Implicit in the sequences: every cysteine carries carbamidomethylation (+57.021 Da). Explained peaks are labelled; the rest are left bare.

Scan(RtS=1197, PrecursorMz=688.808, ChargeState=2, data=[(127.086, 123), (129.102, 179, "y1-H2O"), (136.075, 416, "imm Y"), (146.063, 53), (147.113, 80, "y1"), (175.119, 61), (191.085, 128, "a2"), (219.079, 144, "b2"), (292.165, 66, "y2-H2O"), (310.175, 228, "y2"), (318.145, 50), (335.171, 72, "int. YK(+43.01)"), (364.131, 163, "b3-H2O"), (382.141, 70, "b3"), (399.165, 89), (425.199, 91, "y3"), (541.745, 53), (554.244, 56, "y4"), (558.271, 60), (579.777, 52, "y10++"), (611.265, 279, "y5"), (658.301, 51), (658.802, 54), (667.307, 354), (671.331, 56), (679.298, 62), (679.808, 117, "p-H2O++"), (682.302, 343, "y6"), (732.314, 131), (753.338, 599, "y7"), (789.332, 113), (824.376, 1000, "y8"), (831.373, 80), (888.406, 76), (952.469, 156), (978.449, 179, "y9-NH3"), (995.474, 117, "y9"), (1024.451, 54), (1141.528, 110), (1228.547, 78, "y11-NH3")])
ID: MSYK(+43.01)AAAGEDYK (confidence 90%)
Mods: carbamylation on K4
Backbone bonds with an ion: 10 of 11
Source protein: Tryptophan--tRNA ligase, cytoplasmic (WARS1, P23381)
Protein positions: 48-59
Protein's organism: Homo sapiens
Measured neutral mass: 1375.601 Da
Residues whose order the peaks leave open: M1-S2

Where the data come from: The sample originates from Homo sapiens. Experimental condition: material: colon biopsy tissue; clinical group: severe ulcerative colitis; treatment: none (no infliximab history). Proteins were subjected to digestion with trypsin. Spectra from Orbitrap Exploris 480, fragmentation method HCD.